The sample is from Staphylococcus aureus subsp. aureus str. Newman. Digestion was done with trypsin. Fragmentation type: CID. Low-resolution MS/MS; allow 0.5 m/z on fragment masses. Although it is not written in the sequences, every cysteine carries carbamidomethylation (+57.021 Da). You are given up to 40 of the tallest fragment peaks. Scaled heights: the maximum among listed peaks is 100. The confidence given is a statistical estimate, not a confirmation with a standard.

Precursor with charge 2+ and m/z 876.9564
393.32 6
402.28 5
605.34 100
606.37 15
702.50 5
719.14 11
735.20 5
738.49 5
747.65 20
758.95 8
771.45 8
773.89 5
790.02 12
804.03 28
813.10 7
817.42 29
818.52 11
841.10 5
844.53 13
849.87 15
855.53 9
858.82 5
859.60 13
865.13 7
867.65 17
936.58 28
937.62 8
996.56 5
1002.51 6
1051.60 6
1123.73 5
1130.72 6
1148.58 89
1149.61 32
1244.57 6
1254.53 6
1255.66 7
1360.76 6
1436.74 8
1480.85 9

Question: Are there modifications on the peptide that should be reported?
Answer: None to report.

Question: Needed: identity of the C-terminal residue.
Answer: Lysine (K).

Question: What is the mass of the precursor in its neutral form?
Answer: 1751.898 Da, the result of (m/z minus 1.00728) times 2.

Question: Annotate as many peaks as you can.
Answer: [(393.32, "b3"), (605.34, "b5"), (606.37, "b5 isotope"), (719.14, "b13^2"), (747.65, "b14^2"), (758.95, "y14^2"), (804.03, "b15^2"), (817.42, "b7"), (818.52, "b7 isotope"), (936.58, "y9"), (937.62, "y9 isotope"), (1130.72, "y11-18"), (1148.58, "y11"), (1149.61, "y11 isotope"), (1360.76, "y13"), (1436.74, "b13")]

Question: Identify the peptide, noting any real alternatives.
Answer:
1) HVRPDPDAYGSQLGLK (0.99)

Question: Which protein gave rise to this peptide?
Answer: RecJ-like phosphoesterase (NWMN_1598, A0A0H3K906), residues 23 to 38.

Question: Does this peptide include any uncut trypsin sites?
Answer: None.

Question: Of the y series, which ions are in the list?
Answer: y9, y11, y13 and y14.